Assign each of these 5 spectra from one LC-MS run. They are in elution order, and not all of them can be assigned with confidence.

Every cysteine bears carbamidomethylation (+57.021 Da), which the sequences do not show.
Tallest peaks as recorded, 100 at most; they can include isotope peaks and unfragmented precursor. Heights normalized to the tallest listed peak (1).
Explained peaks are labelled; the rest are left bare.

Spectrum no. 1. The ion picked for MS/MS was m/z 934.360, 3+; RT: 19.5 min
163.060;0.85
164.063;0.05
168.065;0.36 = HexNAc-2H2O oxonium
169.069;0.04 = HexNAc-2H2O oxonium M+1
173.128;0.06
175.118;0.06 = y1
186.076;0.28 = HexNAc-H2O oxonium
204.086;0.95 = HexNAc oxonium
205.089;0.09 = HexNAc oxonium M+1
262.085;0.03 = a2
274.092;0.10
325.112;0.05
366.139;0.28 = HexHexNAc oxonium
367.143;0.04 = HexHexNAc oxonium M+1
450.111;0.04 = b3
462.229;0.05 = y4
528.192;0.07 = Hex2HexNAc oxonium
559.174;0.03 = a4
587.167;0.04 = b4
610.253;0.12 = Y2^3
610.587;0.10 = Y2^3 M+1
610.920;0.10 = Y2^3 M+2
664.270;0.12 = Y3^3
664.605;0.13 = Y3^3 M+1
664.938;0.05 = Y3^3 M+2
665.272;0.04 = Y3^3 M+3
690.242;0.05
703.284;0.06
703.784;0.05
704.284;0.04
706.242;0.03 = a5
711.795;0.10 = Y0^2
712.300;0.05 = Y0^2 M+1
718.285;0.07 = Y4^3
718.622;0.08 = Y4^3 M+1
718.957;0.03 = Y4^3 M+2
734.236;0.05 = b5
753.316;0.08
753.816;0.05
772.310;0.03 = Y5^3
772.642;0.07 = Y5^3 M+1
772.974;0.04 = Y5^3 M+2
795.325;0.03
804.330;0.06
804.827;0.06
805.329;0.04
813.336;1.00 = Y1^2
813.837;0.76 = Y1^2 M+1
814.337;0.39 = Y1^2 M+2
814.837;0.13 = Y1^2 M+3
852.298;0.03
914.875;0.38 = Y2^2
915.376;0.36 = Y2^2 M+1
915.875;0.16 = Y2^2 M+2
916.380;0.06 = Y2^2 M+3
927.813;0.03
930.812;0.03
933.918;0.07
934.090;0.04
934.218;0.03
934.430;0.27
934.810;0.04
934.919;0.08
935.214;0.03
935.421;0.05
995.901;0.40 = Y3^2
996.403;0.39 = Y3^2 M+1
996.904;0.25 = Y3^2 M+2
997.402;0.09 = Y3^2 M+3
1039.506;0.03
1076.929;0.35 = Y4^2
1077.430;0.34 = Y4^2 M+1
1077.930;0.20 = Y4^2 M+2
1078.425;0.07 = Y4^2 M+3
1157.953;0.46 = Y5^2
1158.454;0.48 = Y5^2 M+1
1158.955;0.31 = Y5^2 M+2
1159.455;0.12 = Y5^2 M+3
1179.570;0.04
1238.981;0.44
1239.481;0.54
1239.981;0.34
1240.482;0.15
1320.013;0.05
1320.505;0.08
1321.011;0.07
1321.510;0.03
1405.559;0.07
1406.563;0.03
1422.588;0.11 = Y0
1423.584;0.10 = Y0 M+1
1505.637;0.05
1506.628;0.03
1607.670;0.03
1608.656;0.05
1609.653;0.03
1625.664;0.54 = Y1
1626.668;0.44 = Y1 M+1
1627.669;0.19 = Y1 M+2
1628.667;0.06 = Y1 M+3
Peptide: CECHFLNGTER with an N-glycan of about 1378 Da, composition not settled (very likely)
Precursor neutral mass: 2800.058 Da

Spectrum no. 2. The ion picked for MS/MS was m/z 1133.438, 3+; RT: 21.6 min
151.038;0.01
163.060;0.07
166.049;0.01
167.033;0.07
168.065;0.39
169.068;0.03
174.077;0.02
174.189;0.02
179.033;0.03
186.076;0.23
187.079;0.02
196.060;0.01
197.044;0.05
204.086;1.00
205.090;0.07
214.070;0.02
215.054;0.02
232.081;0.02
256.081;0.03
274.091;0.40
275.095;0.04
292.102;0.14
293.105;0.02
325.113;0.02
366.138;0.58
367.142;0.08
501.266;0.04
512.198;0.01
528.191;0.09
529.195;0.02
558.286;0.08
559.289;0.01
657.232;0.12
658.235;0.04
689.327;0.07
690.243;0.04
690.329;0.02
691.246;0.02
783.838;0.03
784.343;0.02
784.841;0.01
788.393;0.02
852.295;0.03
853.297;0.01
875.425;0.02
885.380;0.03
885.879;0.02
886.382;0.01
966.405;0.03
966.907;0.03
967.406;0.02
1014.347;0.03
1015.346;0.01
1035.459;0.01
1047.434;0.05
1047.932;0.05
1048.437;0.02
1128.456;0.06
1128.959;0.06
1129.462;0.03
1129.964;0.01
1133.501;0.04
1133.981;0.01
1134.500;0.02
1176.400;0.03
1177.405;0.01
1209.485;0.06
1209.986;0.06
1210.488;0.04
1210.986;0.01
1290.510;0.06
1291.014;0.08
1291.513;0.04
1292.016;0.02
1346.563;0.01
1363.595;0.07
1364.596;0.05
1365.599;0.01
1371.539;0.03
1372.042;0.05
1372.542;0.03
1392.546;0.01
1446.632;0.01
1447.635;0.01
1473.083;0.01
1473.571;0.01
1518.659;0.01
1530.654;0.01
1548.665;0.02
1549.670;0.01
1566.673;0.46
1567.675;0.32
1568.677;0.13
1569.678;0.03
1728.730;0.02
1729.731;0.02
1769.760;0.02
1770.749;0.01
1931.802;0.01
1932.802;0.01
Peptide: no reliable match
Precursor neutral mass: 3397.292 Da

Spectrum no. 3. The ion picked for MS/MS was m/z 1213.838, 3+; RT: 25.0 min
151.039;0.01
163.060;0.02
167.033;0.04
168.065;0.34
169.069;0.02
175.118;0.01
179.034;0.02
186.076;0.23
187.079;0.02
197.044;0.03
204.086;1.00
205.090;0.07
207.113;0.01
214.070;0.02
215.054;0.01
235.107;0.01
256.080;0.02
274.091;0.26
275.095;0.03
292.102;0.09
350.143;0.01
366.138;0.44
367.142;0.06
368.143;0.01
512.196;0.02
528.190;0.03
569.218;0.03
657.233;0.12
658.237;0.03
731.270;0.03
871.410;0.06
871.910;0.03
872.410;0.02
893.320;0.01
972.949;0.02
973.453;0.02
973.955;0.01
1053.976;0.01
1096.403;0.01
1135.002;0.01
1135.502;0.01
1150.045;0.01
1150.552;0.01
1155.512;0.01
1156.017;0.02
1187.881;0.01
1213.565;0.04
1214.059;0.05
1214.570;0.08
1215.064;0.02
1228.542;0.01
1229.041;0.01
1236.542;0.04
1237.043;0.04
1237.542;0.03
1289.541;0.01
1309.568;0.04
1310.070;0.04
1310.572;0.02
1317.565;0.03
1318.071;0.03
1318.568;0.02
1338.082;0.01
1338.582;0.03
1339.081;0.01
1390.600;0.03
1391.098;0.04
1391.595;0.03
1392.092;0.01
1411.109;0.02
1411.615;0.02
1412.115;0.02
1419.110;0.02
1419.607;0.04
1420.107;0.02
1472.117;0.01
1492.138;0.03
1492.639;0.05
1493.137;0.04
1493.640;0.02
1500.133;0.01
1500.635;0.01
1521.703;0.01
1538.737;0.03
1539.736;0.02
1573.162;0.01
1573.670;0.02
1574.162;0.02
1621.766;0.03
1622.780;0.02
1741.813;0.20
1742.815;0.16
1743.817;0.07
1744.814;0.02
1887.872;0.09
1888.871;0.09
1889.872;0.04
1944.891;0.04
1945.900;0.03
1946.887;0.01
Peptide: no peptide assigned
Precursor neutral mass: 3638.492 Da

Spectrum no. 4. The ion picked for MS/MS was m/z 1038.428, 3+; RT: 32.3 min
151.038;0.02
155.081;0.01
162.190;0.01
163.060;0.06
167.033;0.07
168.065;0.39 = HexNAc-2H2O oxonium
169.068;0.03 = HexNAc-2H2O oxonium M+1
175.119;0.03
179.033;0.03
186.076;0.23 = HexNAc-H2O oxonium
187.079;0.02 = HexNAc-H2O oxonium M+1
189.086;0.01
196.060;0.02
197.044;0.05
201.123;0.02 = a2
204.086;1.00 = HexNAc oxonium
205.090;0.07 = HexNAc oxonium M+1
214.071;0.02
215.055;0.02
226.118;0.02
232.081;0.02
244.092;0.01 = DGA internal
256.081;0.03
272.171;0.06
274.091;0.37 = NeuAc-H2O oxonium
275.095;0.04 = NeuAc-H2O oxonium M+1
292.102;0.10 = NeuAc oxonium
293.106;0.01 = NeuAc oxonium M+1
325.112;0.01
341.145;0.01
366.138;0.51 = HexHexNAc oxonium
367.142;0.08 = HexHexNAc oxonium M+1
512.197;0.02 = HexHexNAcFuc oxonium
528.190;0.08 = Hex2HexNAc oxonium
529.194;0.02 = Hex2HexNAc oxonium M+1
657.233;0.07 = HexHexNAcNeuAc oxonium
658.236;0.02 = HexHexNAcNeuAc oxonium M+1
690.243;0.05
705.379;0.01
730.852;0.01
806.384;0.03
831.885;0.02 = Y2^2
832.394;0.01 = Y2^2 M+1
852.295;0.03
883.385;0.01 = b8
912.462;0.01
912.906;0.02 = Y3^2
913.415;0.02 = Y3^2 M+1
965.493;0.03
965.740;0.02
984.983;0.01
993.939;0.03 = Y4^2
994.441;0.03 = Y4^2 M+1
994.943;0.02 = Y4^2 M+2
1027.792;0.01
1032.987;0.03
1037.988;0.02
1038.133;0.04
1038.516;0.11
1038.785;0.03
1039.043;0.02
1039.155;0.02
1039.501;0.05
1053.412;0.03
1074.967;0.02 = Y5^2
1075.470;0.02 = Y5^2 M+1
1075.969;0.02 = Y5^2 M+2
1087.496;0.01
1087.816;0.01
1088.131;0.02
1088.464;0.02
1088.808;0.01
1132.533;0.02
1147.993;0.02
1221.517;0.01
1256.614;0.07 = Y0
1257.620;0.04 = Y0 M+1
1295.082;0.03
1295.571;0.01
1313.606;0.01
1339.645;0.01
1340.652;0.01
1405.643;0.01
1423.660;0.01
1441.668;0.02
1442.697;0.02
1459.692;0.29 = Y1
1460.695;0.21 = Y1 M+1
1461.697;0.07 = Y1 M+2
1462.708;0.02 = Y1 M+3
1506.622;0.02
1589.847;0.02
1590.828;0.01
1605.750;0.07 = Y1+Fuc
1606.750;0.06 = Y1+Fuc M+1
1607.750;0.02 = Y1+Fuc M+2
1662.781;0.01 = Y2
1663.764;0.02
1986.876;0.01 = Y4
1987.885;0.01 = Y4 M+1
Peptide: DIYTFDGALN(HexNAc3Hex5Fuc1NeuAc1)K (very likely)
Chemical formula: C128H201N17O71 | Share of listed intensity explained: 75% | Precursor neutral mass: 3112.262 Da | Order taken from the database: D1-A8, L9-K11

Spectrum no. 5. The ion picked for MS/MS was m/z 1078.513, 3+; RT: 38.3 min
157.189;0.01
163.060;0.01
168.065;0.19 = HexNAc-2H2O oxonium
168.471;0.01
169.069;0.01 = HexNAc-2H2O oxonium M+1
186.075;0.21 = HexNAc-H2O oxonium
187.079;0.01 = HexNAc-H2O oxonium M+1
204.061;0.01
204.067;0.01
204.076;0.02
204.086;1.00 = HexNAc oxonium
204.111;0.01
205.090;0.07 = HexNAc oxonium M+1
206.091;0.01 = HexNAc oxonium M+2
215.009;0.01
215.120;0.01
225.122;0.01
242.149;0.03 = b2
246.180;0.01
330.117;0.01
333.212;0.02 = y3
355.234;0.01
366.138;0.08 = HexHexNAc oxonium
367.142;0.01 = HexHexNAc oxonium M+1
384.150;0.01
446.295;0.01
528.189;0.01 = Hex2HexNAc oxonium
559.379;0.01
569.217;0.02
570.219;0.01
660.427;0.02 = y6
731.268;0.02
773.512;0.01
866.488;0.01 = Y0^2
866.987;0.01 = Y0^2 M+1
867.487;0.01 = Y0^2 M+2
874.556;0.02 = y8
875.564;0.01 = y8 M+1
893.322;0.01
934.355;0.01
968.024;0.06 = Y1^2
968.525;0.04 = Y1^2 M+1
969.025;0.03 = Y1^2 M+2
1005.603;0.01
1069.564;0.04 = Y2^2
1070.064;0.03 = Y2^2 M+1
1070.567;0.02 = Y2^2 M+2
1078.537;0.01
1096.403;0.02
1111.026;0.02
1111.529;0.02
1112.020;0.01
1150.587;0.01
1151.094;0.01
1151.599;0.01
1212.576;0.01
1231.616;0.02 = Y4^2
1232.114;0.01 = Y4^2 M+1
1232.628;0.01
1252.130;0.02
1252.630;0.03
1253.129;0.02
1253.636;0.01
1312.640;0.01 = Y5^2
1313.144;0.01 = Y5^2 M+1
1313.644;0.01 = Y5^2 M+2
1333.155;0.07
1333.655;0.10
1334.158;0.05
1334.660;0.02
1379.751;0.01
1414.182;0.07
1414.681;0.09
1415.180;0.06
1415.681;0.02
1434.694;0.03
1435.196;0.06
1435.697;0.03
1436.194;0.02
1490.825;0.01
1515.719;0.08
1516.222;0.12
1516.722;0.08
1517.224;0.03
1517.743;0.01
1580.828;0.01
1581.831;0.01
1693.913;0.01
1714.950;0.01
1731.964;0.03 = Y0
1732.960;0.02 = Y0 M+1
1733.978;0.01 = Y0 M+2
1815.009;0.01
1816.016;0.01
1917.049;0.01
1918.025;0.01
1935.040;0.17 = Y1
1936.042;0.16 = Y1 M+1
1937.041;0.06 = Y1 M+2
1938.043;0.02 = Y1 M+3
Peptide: LQLSNGN(HexNAc5Hex3)MTLTLLSVK (very likely)
Chemical formula: C133H229N25O64S | Share of listed intensity explained: 64% | Precursor neutral mass: 3232.517 Da | Order taken from the database: L1-Q2, L3-M8, T9-L10, T11-L13, S14-K16

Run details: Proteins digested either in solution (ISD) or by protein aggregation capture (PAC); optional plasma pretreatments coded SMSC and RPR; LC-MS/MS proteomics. The enzyme used for digestion was trypsin. Fragmentation technique: HCD.